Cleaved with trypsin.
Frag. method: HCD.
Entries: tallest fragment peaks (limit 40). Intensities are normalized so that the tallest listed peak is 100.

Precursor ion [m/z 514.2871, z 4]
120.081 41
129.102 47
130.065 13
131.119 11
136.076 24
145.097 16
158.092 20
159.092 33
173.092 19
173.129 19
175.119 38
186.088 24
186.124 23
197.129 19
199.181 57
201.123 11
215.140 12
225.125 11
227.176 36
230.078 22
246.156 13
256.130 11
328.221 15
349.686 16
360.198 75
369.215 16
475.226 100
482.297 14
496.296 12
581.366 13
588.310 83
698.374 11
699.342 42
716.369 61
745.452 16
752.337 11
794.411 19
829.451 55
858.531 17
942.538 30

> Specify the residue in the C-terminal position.
R, that is, arginine.

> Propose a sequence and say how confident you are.
ILTATVDNANVLLQIDNAR - very strong

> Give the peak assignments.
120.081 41 n/a
129.102 47 n/a
130.065 13 n/a
131.119 11 n/a
136.076 24 n/a
145.097 16 internal TA-CO
158.092 20 y1-NH3
159.092 33 n/a
173.092 19 internal TA
173.129 19 internal TV-CO
175.119 38 y1
186.088 24 internal NA
186.124 23 n/a
197.129 19 internal LT-H2O
199.181 57 a2
201.123 11 internal TV
215.140 12 internal LT
225.125 11 n/a
227.176 36 b2
230.078 22 internal DN
246.156 13 y2
256.130 11 n/a
328.221 15 b3
349.686 16 y6-H2O^2
360.198 75 y3
369.215 16 n/a
475.226 100 y4
482.297 14 b5-H2O
496.296 12 n/a
581.366 13 b6-H2O
588.310 83 y5
698.374 11 n/a
699.342 42 y6-NH3
716.369 61 y6
745.452 16 n/a
752.337 11 n/a
794.411 19 n/a
829.451 55 y7
858.531 17 n/a
942.538 30 y8

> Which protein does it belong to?
Keratin, type I cytoskeletal 14 (KRT14, P02533), residues 176 to 194.

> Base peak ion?
That's y4 at m/z 475.226, in other words the last 4 residues (DNAR), charge 1+.